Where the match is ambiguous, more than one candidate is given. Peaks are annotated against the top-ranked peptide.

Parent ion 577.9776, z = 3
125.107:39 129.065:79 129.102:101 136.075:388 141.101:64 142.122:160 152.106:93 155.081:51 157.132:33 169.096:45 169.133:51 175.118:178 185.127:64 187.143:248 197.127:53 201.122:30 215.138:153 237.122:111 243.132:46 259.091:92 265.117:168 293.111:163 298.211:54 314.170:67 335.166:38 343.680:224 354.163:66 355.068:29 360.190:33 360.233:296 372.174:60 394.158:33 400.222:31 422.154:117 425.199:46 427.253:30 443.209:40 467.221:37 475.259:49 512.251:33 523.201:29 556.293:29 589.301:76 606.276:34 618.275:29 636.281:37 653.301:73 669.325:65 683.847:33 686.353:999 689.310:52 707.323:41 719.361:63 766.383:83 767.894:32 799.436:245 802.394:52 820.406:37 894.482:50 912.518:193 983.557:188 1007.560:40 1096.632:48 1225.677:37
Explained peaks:
m/z 175.118: y1 +R
m/z 360.233: y3 +GK
m/z 475.259: y4 +D
m/z 589.301: y5 +N
m/z 686.353: y6 +P
m/z 343.680: y6²⁺
m/z 799.436: y7 +L
m/z 400.222: y7²⁺
m/z 912.518: y8 +L
m/z 983.557: y9 +A
m/z 1096.632: y10 +L
m/z 1225.677: y11 +E
m/z 215.138: b2 +LT
m/z 636.281: b5 +YEE
m/z 820.406: b7 +LA
m/z 669.325: y6-NH3
m/z 335.166: y6-NH3²⁺
m/z 197.127: b2-H2O
m/z 360.190: b3-H2O
m/z 618.275: b5-H2O
m/z 802.394: b7-H2O
m/z 187.143: a2
m/z 157.132: int. LA-CO
m/z 185.127: int. LA
m/z 237.122: int. TY-CO
m/z 243.132: int. EL
m/z 259.091: int. EE
m/z 265.117: int. TY
m/z 293.111: int. YE
m/z 298.211: int. LAL
m/z 314.170: int. ELA
m/z 354.163: int. EEL-H2O
m/z 372.174: int. EEL
m/z 394.158: int. TYE
m/z 422.154: int. YEE
m/z 427.253: int. ELAL
m/z 443.209: int. EELA
m/z 523.201: int. TYEE
m/z 136.075: immonium Y
Likeliest peptide: LTYEELALLPNDGKR
Confidence: 99%
Monoisotopic mass: 1730.9203 Da
Mass error: -5.4 ppm
Share of listed intensity explained: 78%
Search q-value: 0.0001
From protein: Putative restriction endonuclease domain-containing protein (NITMOv2_3269, A0A0K2GFC9)
Location: 8-22
Residues whose order the peaks leave open: L1-T2, Y3-E4, G13-K14

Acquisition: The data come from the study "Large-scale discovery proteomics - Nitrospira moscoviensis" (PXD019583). The sample is from Nitrospira moscoviensis. Experimental condition: run type: fraction series; strain: M-1; genome: NZ_CP011801.1; material: cells; medium: NOB mineral salts medium with nitrite; setting: membrane bioreactor, steady state; extract: soluble protein fraction, high pH reversed-phase fractionated; fraction: high pH fraction 4. Cleavage enzyme: trypsin. The measurements were made on Q Exactive.